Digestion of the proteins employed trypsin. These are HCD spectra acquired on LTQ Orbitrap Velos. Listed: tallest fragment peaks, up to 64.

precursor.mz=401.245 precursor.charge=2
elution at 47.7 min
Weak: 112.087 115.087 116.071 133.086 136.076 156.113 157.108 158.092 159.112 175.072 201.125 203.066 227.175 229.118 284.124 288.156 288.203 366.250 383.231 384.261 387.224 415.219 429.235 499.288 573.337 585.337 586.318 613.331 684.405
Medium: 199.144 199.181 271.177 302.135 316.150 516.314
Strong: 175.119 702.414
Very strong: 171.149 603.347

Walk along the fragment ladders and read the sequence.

The precursor at m/z 401.245, charge 2+, has a neutral mass of 800.475 Da.

The y series is read from the C-terminus and starts from water plus a proton (19.018):
y1 175.119: +156.101 = R
y2 288.203: +113.084 = L/I
y4 516.314: +228.111 = possibly D + L/I, or E + V, or M + P (order not shown)
y5 603.347: +87.033 = S
y6 702.414: +99.067 = V
From the last y ion to the intact peptide (MH+): 99.07 = V

From these steps alone: VVS<228.111>LR. Leu and Ile weigh the same, so both are written L.

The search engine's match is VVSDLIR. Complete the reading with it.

228.111 = DL (calculated 228.111)
Calculated mass 800.476 Da; observed 800.475 Da.

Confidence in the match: 99%
Assignments: {"112.087": "R-NH3 immonium", "157.108": "y1-H2O", "158.092": "y1-NH3", "171.149": "a2", "175.072": "internal SD-CO", "175.119": "y1", "199.144": "b2", "199.181": "internal LI-CO", "201.125": "internal DL-CO", "203.066": "internal SD", "227.175": "internal LI", "229.118": "internal DL", "271.177": "y2-NH3", "284.124": "internal VSD-H2O", "288.203": "y2", "302.135": "internal VSD", "316.150": "internal SDL", "384.261": "y3-NH3", "415.219": "internal VSDL", "429.235": "internal SDLI", "499.288": "y4-NH3", "516.314": "y4", "585.337": "y5-H2O", "586.318": "y5-NH3", "603.347": "y5", "684.405": "y6-H2O", "702.414": "y6"}